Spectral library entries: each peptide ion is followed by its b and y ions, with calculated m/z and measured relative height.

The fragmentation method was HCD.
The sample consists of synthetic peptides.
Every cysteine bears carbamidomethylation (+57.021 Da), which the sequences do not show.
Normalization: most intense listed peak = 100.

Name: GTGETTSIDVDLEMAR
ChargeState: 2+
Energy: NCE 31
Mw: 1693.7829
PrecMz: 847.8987
mz: [159.076,175.119,216.098,246.156,345.140,377.197,446.188,506.239,547.236,619.323,634.268,734.350,833.419,862.379,948.445,1061.530,1148.562,1249.609,1350.657,1479.700,1536.721]
intensity: [12,11,2,5,7,15,6,11,2,38,2,32,40,1,100,49,75,57,41,1,5]
ann: ["b2+","y1+","b3+","y2+","b4+","y3+","b5+","y4+","b6+","y5+","b7+","y6+","y7+","b9+","y8+","y9+","y10+","y11+","y12+","y13+","y14+"]

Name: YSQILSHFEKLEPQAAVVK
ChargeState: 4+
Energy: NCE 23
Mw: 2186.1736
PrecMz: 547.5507
mz: [147.113,173.128,251.103,356.721,379.161,487.324,528.291,565.986,591.305,603.680,605.329,646.367,648.007,675.377,679.888,712.435,738.380,748.417,791.933,848.475,905.017,921.973]
intensity: [5,7,20,7,2,5,20,20,2,37,2,61,2,100,5,10,2,2,5,5,5,5]
ann: ["y1+","y3++","b2+","y7++","b3+","y5+","y14+++","y15+++","b15+++","y16+++","b5+","y17+++","b17+++","y18+++","y12++","y7+","b12++","y13++","y14++","y15++","y16++","b16++"]

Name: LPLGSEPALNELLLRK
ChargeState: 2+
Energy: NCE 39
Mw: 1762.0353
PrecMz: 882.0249
mz: [147.113,211.144,303.214,324.228,381.250,416.298,468.282,529.382,583.866,597.324,642.466,771.509,776.956,825.483,885.552,998.636,1069.673,1166.726,1295.768,1382.800,1439.822,1552.906,1649.958]
intensity: [5,54,5,3,7,5,2,7,8,3,13,5,2,2,16,10,9,100,10,11,33,20,2]
ann: ["y1+","b2+","y2+","b3+","b4+","y3+","b5+","y4+","y10++","b6+","y5+","y6+","y14++","y15++","y7+","y8+","y9+","y10+","y11+","y12+","y13+","y14+","y15+"]

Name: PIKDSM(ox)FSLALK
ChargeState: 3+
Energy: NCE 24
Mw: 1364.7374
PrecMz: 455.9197
mz: [147.113,211.144,260.197,331.234,344.670,418.205,444.318,454.266,461.721,518.263,531.350,553.781,578.308,610.323,634.850,678.419,1027.513,1106.555]
intensity: [60,13,13,13,13,13,20,7,13,13,53,27,80,13,100,53,13,7]
ann: ["y1+","b2+","y2+","y3+","b6++","b7++","y4+","b4+","b8++","b9++","y5+","b10++","y10++","b11++","y11++","y6+","y9+","b10+"]

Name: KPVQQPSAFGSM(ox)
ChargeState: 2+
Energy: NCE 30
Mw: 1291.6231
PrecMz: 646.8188
mz: [166.053,226.155,253.085,310.107,325.223,418.735,457.175,520.780,528.212,581.341,678.393,712.297,765.425,836.462,840.356,983.531,1040.552,1127.584]
intensity: [100,6,53,42,9,2,29,2,5,29,2,24,8,41,2,47,29,22]
ann: ["y1+","b2+","y2+","y3+","b3+","b8++","y4+","b10++","y5+","b5+","b6+","y7+","b7+","b8+","y8+","b9+","b10+","b11+"]

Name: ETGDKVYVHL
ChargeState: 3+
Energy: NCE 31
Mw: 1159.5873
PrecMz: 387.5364
mz: [132.102,231.098,266.150,269.161,368.229,379.732,437.245,465.756,516.280,531.293,630.361,758.456]
intensity: [6,1,3,100,26,19,9,51,10,41,20,3]
ann: ["y1+","b2+","y4++","y2+","y3+","y6++","y7++","y8++","y9++","y4+","y5+","y6+"]

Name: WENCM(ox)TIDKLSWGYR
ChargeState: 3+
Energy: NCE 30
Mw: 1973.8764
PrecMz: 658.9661
mz: [175.119,316.129,395.204,455.251,512.764,581.283,619.830,668.315,693.348,773.363,781.399,830.385,894.906,909.494,1024.521,1137.605,1238.653]
intensity: [24,26,25,6,7,30,7,90,9,34,44,100,76,21,48,7,6]
ann: ["y1+","b2+","y3+","y7++","y8++","y4+","y10++","y5+","y11++","y12++","y6+","y13++","y14++","y7+","y8+","y9+","y10+"]

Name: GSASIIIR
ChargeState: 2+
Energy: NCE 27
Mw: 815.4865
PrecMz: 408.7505
mz: [145.061,175.119,216.098,257.689,288.203,301.205,303.130,336.724,401.287,416.214,514.371,601.403,672.440]
intensity: [17,13,2,5,17,2,7,2,71,1,50,100,55]
ann: ["b2+","y1+","b3+","y4++","y2+","y5++","b4+","y6++","y3+","b5+","y4+","y5+","y6+"]

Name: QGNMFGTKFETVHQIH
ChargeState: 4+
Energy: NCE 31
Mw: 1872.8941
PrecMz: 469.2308
mz: [156.077,186.087,267.643,269.161,300.130,317.177,367.701,380.205,397.219,413.888,431.171,432.222,432.895,481.917,505.756,525.598,534.278,563.612,569.804,582.619,620.328,633.347,648.838,722.373,734.394,787.893,863.437,1010.505]
intensity: [100,3,38,17,2,6,9,17,14,7,1,6,47,42,27,10,36,2,14,3,6,6,27,13,8,2,5,7]
ann: ["y1+","b2+","y4++","y2+","b3+","y5++","y6++","y9+++","y3+","y10+++","b4+","y7++","y11+++","y12+++","y8++","y13+++","y4+","y14+++","y9++","y15+++","y10++","y5+","y11++","y12++","y6+","y13++","y7+","y8+"]